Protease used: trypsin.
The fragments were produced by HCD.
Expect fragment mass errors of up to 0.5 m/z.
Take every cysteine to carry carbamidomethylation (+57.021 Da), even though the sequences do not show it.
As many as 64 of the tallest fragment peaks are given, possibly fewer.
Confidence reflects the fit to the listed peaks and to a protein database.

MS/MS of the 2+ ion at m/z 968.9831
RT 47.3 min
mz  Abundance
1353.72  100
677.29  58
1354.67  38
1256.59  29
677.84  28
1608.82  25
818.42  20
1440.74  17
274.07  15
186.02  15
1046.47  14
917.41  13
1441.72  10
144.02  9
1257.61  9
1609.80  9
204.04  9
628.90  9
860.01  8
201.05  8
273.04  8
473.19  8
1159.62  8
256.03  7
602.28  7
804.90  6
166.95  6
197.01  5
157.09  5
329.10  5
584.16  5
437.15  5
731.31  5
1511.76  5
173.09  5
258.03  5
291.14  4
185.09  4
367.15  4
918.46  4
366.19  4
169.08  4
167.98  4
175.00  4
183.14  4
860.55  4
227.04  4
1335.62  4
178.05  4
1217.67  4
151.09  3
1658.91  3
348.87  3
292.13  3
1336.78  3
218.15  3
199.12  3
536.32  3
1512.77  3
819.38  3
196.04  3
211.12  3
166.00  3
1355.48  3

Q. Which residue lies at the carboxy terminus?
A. Arginine, R.

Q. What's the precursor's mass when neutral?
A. Computed: 1935.952 Da. Method: (m/z − 1.00728) × 2.

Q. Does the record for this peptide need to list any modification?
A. No modifications to list.

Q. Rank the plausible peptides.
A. AEQPASPPLEVSEEQVAR - 0.99

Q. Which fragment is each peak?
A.
175.00	y1
473.19	y4
602.28	y5
731.31	y6
818.42	y7
917.41	y8
1046.47	y9
1159.62	y10
1256.59	y11
628.90	y11^2
1353.72	y12
677.29	y12^2
1440.74	y13
1511.76	y14
1608.82	y15
804.90	y15^2
201.05	b2
329.10	b3
584.16	b6
157.09	y1-H2O
860.01	y16-H2O^2
183.14	b2-H2O
173.09	a2
819.38	y7 isotope
918.46	y8 isotope
1257.61	y11 isotope
1354.67	y12 isotope
1441.72	y13 isotope
1512.77	y14 isotope
1609.80	y15 isotope

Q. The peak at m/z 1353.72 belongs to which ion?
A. Assignment for m/z 1353.72: y12, i.e. the last 12 residues (PPLEVSEEQVAR), charge 1+.